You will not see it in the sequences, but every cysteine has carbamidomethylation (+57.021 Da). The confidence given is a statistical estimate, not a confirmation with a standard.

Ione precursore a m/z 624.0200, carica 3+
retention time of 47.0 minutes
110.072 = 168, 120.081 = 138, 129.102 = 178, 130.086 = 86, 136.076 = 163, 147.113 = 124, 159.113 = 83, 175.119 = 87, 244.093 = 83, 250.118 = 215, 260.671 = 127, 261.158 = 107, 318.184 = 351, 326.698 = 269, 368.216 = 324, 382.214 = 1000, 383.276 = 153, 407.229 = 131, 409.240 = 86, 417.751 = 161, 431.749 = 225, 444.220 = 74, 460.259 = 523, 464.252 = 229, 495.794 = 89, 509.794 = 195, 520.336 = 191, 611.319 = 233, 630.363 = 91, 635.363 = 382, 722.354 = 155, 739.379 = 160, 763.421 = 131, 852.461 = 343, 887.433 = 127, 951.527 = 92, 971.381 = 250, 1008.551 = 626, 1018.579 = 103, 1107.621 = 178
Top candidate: RLLHDQVGVIQFGPYK (0.90)
PTMs: none
Molecular formula: C87H136N24O22
Precursor error: +6.4 ppm
Share of listed intensity explained: 78%
Source protein: Coatomer subunit alpha (COPA, P53621)
Residues: 941-956
Protein's organism: Homo sapiens
Measured neutral mass: 1869.038 Da
Peaks accounted for:
110.07  H immonium
120.08  F immonium
129.10  y(1)-H2O
130.09  y(1)-NH3
136.08  Y immonium
147.11  y(1)
244.09  internal DQ
260.67  b(4)++
318.18  b(5)++
382.21  b(6)++
383.28  b(3)
407.23  y(3)
431.75  b(7)++
460.26  b(8)++
464.25  y(4)
509.79  b(9)++
520.34  b(4)
611.32  y(5)
630.36  b(11)++
635.36  b(5)
722.35  y(6)-NH3
739.38  y(6)
763.42  b(6)
852.46  y(7)
951.53  y(8)
1008.55  y(9)
1018.58  b(9)
1107.62  y(10)

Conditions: Sample source (organism): Homo sapiens. Peptides were fragmented with HCD.